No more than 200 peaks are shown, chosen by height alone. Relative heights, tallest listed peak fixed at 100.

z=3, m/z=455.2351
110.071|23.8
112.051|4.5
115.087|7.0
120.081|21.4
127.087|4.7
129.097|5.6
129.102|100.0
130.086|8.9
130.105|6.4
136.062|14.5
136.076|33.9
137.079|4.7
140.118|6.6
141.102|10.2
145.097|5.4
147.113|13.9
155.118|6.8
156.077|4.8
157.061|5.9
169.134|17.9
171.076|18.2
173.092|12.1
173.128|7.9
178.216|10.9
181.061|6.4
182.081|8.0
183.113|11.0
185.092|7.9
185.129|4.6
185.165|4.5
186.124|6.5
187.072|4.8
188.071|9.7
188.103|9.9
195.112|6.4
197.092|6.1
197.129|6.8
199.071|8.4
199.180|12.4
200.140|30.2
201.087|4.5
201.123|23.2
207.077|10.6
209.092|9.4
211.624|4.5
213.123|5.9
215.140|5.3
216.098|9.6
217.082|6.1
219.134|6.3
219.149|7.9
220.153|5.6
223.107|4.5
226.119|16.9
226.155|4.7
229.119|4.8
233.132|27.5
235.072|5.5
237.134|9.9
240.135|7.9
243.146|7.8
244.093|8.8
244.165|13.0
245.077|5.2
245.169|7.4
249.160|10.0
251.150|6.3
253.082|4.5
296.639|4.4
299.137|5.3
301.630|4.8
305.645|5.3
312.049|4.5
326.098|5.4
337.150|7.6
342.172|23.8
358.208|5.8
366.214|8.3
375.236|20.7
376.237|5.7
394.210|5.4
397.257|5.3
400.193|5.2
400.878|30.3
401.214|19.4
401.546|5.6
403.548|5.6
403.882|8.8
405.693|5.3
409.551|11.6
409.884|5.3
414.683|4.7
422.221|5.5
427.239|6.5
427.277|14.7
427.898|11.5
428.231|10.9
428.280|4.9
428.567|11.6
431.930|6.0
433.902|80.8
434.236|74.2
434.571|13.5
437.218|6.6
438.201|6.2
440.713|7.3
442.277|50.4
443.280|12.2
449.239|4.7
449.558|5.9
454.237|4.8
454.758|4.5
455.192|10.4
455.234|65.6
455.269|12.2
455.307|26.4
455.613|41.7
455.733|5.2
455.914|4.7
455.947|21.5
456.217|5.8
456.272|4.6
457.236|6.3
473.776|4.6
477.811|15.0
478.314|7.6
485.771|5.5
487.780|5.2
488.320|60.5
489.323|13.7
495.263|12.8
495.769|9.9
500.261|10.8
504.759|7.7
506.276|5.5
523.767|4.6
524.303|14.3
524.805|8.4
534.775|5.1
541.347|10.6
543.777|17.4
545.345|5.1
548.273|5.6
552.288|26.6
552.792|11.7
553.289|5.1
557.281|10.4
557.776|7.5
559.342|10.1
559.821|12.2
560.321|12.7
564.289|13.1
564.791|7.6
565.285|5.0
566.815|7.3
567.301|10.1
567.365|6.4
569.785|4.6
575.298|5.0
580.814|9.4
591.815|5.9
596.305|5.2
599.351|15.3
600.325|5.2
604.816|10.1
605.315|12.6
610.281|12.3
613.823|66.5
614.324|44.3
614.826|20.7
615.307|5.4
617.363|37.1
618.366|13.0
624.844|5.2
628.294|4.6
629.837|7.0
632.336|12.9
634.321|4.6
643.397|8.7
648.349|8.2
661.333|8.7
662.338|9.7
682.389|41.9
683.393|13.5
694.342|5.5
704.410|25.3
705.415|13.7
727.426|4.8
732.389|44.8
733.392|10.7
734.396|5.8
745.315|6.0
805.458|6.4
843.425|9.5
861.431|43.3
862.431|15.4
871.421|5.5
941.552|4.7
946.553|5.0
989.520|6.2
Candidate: M[Oxidation]INKEDELRTV
Estimated probability: 99%
Other contenders: none
Mods: oxidation on M1 | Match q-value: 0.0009 | From protein: NAD kinase 2, mitochondrial (NADK2, Q4G0N4) | Position in protein: 428-438 | Residues whose order the peaks leave open: M1-I2, T10-V11
Annotated peaks:
219.134  y2
375.236  y3
488.320  y4
617.363  y5
732.389  y6
861.431  y7
989.520  y8
495.263  y8^2
552.288  y9^2
201.123  y2-H2O
358.208  y3-NH3
599.351  y5-H2O
843.425  y7-H2O
543.777  y9-NH3^2
197.129  b2-CH4SO
233.132  a2
433.902  parent-CH4SO^3
449.558  parent-NH3^3
455.234  parent^3
376.237  y3+i
434.236  parent-CH4SO^3+i
434.571  parent-CH4SO^3+2i
489.323  y4+i
495.769  y8^2+i
552.792  y9^2+i
553.289  y9^2+2i
618.366  y5+i
733.392  y6+i
734.396  y6+2i
862.431  y7+i

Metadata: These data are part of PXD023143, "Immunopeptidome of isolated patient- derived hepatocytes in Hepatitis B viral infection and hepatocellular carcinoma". Biological source: Homo sapiens. Experimental condition: extract: HLA-I bound peptides (immunoprecipitation). Prep note: protease digestion skipped. The mass spectrometer used was Orbitrap Fusion Lumos, with HCD as the fragmentation method.